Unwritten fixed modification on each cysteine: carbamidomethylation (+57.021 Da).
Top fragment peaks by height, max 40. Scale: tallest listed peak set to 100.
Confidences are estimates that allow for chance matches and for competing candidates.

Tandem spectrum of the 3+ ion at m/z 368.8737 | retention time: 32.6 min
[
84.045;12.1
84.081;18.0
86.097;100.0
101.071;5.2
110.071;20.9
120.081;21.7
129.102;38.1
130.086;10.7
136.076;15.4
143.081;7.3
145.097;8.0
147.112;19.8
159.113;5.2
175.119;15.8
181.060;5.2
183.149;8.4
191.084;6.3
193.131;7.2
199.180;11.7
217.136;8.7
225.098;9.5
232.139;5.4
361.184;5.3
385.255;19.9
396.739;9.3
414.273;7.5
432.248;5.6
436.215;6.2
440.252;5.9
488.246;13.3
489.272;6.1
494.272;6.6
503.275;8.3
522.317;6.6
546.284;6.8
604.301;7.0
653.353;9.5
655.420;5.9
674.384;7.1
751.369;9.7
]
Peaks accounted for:
- y1+ +K, 147.11
- y5+, 546.28
- y6+ +K, 674.38
- y9++ +SML, 503.28
- y1-H2O+, 129.10
- y1-NH3+, 130.09
- y9-H2O++, 494.27
- a2+, 159.11
- Imm-K-NH3, 84.08
- Imm-L/I, 86.10
Possible peptides:
- VSMLKDLGNK [90%]
Molecular formula: C47H85N13O15S
Mass error: -1.5 ppm
Matched intensity: 43%
Bonds covered: 4 of 9
Protein match: Stress-induced-phosphoprotein 1 (100119701, A0A7M7G5E0)
Protein positions: 4-13
Neutral mass: 1103.599 Da
Order not shown by the fragments: S2-L4, D6-N9

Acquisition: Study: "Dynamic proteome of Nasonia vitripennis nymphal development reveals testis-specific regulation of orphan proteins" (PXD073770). The sample was sourced from Nasonia vitripennis. Digestion of the proteins employed trypsin. The spectra were recorded on Q Exactive HF.